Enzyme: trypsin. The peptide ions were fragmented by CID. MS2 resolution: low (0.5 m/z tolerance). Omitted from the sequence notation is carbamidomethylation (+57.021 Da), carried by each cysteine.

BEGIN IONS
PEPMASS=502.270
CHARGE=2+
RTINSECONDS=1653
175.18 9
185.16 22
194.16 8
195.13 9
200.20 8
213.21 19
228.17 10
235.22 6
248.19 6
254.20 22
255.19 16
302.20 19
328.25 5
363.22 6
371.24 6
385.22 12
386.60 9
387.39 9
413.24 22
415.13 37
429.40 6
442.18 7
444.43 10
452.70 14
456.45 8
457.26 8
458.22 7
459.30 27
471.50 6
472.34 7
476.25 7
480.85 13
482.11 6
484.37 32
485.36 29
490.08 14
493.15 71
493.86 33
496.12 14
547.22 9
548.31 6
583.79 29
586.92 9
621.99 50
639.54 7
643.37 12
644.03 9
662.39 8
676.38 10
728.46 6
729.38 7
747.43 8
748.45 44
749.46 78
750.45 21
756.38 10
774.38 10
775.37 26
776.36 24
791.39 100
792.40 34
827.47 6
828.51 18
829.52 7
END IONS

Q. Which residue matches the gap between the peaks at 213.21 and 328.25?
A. Observed 115.04, residue mass 115.03, matched to aspartate (D).

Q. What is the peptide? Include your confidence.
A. {"LVDEAIDTK": 0.99}

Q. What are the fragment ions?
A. 185.16 (a2); 195.13 (b2-H2O); 213.21 (b2); 248.19 (y2); 328.25 (b3); 363.22 (y3); 459.30 (y4-NH3); 476.25 (y4); 493.15 (parent-H2O 2+); 547.22 (y5); 676.38 (y6); 728.46 (a7); 756.38 (b7); 774.38 (y7-NH3); 791.39 (y7); 792.40 (y7 M+1)

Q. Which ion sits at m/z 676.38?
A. m/z 676.38: y6, the last 6 residues (EAIDTK), charge 1+.

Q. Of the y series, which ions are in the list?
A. y2, y3, y4, y5, y6 and y7.